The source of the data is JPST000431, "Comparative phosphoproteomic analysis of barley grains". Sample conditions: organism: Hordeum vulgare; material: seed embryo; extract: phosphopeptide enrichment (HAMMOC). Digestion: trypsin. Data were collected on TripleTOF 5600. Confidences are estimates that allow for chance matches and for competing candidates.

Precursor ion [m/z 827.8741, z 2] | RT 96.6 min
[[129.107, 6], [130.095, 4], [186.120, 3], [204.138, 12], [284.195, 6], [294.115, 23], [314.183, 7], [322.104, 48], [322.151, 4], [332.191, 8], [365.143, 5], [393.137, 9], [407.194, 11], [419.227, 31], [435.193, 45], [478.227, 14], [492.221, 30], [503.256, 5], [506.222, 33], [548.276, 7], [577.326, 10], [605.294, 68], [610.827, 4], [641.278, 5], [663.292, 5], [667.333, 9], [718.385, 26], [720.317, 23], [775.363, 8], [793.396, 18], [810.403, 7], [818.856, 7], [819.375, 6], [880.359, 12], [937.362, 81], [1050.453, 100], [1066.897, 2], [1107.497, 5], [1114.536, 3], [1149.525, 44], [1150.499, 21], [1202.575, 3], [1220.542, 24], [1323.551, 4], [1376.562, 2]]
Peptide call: C[Trioxidation]GILAVLGC[Carbamidomethyl]GDESQGK
P(correct): 85%
Runners-up: none of these, 15%
Modifications: trioxidation on C1 and carbamidomethylation on C9
Chemical formula: C65H111N19O27S2
Calculated monoisotopic mass: 1653.7338 Da
Intensity explained: 80%
Order not shown by the fragments: C1-I3, G15-K16
Peak identities:
m/z 1050.453: y10
m/z 937.362: y9
m/z 605.294: b6
m/z 322.104: b3
m/z 435.193: b4
m/z 1149.525: y11
m/z 506.222: b5
m/z 419.227: y4
m/z 718.385: b7
m/z 1220.542: y12
m/z 294.115: a3
m/z 720.317: y7
m/z 204.138: y2
m/z 880.359: y8
m/z 407.194: a4
m/z 667.333: y13(2+)
m/z 332.191: y3
m/z 818.856: precursor-18(2+)
m/z 314.183: y3-18
m/z 548.276: y5
m/z 819.375: precursor-17(2+)
m/z 284.195: GIL internal
m/z 1107.497: b11
m/z 663.292: y6
m/z 1323.551: b13